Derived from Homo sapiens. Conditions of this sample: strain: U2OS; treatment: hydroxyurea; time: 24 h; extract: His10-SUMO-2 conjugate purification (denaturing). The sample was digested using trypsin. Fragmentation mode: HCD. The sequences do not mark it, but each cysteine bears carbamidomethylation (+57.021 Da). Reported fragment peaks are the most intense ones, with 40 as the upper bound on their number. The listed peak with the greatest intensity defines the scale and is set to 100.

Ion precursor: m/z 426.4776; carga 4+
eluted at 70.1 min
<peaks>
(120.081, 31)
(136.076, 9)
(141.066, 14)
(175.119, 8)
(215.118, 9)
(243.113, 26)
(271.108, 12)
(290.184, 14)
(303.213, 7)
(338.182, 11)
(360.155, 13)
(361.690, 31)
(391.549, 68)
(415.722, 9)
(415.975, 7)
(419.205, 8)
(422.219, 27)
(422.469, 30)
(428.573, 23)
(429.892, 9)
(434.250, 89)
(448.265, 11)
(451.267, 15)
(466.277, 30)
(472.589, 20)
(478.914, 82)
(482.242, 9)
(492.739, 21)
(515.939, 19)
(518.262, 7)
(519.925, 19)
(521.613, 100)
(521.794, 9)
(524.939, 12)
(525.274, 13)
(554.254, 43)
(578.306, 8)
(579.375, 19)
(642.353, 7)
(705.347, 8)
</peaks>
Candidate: [Carbamyl]-PFDFRRFDIYRK
Chance of being right: 90%
Modified residues: carbamylation on the N-terminus
Chemical formula: C80H115N23O19
Share of listed intensity explained: 49%
Source protein: Endoplasmic reticulum-Golgi intermediate compartment protein 1 (ERGIC1, Q969X5)
Protein's organism: Homo sapiens
Observed mass: 1701.881 Da
Order taken from the database: F4-D8, R11-K12
Peak assignments:
- y2, 303.213
- y3, 466.277
- y4(2+), 290.184
- y9(3+), 434.250
- y10(3+), 472.589
- y11(3+), 521.613
- b1, 141.066
- y3-H2O, 448.265
- y9-NH3(2+), 642.353
- b8-NH3(2+), 554.254
- precursor-NH3(4+), 422.219
- DFR internal, 419.205
- F immonium, 120.081
- Y immonium, 136.076
- precursor-NH3(4+) iso1, 422.469